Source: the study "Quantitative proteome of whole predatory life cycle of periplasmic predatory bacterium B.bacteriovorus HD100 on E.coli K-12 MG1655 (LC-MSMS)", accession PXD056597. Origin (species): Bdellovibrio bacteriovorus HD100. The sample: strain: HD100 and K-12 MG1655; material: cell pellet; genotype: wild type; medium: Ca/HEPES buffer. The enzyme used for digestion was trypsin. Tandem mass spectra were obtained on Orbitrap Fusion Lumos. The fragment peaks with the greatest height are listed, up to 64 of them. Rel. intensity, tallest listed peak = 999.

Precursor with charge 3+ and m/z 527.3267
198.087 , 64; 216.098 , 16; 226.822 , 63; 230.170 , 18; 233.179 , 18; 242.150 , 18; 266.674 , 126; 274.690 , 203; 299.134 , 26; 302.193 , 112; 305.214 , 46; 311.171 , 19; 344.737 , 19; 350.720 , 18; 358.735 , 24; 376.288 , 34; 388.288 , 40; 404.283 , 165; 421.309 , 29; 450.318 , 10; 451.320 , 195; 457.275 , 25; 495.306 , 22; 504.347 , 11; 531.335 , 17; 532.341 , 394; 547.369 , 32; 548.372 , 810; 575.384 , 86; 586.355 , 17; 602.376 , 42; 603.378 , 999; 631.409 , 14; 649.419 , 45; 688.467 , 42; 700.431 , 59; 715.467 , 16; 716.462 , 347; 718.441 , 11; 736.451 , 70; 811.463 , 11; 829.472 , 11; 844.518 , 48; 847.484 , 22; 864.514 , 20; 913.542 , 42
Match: (tmtpro)-VQAIQSTPK(tmtpro)
Est. probability: 99%
Formula: C58[13C]14H124N14[15N]4O20
Calculated monoisotopic mass: 1578.9590 Da
Matched intensity: 83%
Cleavages seen: 8 of 8
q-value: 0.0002
Organism: Bdellovibrio bacteriovorus
Observed mass: 1578.958 Da
Residues the ladder does not order: none
Assigned peaks: 603.38: b3 | 548.37: y2 | 532.34: b2 | 716.46: b4 | 274.69: y2++ | 451.32: y1 | 404.28: b1 | 575.38: a3 | 736.45: y4 | 198.09: int(QS-H2O) | 844.52: b5 | 305.21: whole tag | 649.42: y3 | 913.54: b6-H2O | 688.47: a4 | 376.29: a1 | 847.48: y5-NH3 | 864.51: y5 | 242.15: int(IQ) | 586.36: b3-NH3 | 216.10: int(QS) | 631.41: y3-H2O | 718.44: y4-H2O | 504.35: a2